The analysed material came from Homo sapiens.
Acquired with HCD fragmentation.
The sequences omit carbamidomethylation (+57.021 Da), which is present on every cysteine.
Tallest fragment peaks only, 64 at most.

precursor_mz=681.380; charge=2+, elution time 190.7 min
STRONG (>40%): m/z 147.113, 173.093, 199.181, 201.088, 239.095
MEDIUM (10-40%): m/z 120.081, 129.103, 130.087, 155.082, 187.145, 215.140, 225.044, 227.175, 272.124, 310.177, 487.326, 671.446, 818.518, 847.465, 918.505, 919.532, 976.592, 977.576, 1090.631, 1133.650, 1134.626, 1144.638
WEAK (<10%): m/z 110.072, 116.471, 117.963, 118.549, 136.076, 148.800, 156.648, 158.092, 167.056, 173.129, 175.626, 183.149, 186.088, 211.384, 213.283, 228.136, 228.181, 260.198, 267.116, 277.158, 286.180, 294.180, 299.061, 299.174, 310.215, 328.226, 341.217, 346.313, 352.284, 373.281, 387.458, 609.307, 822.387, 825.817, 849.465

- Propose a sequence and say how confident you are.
  - AEANGTFALNLLK: 99%

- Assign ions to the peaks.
  immonium F (120.081), y1-H2O (129.103), y1-NH3 (130.087), y1 (147.113), int(AN-CO) (158.092), a2 (173.093), int(AN) (186.088), int(LL-CO) (199.181), b2 (201.088), int(LL) (227.175), int(LN) (228.136), y2 (260.198), b3 (272.124), int(ALN) (299.174), int(LNL) (341.217), y3 (373.281), y4 (487.326), y6 (671.446), y7 (818.518), y9 (976.592), y10 (1090.631), y11-NH3 (1144.638)

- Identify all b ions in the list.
  b2 and b3.